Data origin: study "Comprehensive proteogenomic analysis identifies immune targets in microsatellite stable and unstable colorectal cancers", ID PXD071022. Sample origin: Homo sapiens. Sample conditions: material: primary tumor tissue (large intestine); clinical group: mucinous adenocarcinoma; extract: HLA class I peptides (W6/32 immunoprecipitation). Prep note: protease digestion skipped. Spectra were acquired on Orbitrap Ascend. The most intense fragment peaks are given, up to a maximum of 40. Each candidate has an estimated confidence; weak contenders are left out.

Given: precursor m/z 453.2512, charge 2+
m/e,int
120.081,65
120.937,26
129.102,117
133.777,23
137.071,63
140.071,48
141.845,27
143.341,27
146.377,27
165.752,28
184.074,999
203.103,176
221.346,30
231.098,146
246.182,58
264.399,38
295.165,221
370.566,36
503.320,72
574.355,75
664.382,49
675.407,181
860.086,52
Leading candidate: TETAGSLKV [99%]
Cleavages seen: 4 of 8; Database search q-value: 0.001; From protein: Rho guanine nucleotide exchange factor 1 (ARHGEF1, Q92888); Measured neutral mass: 904.488 Da; Order not shown by the fragments: T1-E2, G5-L7, K8-V9
Annotation:
* 246.182 = y2
* 503.320 = y5
* 574.355 = y6
* 675.407 = y7
* 231.098 = b2
* 203.103 = a2